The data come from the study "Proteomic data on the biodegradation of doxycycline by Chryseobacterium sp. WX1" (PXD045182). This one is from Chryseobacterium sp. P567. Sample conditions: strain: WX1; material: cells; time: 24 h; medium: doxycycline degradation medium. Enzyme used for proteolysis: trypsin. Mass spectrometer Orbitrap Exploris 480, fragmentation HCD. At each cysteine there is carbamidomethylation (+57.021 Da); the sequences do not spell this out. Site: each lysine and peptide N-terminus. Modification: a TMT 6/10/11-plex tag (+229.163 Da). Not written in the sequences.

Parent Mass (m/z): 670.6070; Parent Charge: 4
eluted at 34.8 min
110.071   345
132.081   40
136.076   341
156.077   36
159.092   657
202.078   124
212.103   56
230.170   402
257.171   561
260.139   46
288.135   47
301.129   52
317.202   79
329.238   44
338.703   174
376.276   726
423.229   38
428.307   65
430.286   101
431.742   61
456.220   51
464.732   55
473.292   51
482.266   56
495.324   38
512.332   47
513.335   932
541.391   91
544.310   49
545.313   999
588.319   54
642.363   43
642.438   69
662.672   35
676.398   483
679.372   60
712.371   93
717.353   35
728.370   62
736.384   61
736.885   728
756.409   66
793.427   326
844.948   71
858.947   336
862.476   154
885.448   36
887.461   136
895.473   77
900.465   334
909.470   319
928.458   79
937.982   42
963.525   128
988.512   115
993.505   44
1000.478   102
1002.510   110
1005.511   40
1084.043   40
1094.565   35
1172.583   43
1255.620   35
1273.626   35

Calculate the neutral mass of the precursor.
2678.399 Da, the result of (m/z minus 1.00728) times 4.

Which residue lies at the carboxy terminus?
Lysine (K).

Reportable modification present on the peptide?
No, there is none to report.

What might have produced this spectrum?
#1 SIDPNEDKDLMTWYHK	0.99

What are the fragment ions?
[(376.276, "y1"), (513.335, "y2"), (257.171, "y2²⁺"), (676.398, "y3"), (338.703, "y3²⁺"), (862.476, "y4"), (431.742, "y4²⁺"), (963.525, "y5"), (482.266, "y5²⁺"), (1094.565, "y6"), (712.371, "y13³⁺"), (317.202, "b1"), (430.286, "b2"), (545.313, "b3"), (642.363, "b4"), (756.409, "b5"), (885.448, "b6"), (1000.478, "b7"), (679.372, "b8²⁺"), (736.885, "b9²⁺"), (793.427, "b10²⁺"), (858.947, "b11²⁺"), (909.470, "b12²⁺"), (1002.510, "b13²⁺"), (1084.043, "b14²⁺"), (495.324, "y2-H2O"), (423.229, "y4-NH3²⁺"), (728.370, "b9-NH3²⁺"), (900.465, "b12-H2O²⁺"), (993.505, "b13-H2O²⁺"), (212.103, "int(PN)"), (260.139, "int(TW-CO)"), (288.135, "int(TW)"), (301.129, "int(YH)"), (473.292, "int(DK)"), (588.319, "int(DKD)"), (928.458, "int(PNEDKD)"), (110.071, "immonium H"), (136.076, "immonium Y"), (159.092, "immonium W"), (230.170, "tag ion")]